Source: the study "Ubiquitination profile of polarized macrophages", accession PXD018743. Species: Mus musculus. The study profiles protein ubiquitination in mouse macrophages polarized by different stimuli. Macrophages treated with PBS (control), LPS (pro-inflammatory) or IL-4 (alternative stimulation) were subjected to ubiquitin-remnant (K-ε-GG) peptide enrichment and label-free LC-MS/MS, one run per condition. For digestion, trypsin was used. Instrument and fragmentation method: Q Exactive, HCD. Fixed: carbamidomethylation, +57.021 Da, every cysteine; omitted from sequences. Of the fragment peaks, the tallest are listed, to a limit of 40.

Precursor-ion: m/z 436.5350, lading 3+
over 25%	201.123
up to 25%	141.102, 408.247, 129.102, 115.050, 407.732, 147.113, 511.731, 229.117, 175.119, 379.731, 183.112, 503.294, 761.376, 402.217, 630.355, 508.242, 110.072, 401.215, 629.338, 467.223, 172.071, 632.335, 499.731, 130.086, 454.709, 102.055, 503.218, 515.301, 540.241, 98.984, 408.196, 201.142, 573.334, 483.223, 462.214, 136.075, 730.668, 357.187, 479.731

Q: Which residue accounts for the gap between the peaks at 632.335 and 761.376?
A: The match is glutamate (E): gap 129.041, residue mass 129.043.

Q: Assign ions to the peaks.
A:
147.113 y1 +K
503.294 y3 +NK[GG]
632.335 y4 +E
761.376 y5 +E
454.709 y6²⁺ +M[Oxidation]
511.731 y7²⁺ +N
540.241 y8²⁺ +G
229.117 b2 +DL
129.102 y1-H2O
130.086 y1-NH3
479.731 y7-CH4SO²⁺
503.218 y7-NH3²⁺
508.242 y8-CH4SO²⁺
201.123 a2
172.071 internal GN
357.187 internal NK[GG]
102.055 Imm-E

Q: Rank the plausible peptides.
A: DLGNM[Oxidation]EENK[GG]K
Estimated confidence: confident, 99%
Other candidates: none in contention

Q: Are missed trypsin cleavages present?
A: Count: 0.

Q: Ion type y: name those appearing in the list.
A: y1, y3, y4, y5, y6, y7 and y8.

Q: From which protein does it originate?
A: CD166 antigen (Alcam, Q61490), residues 564 to 573.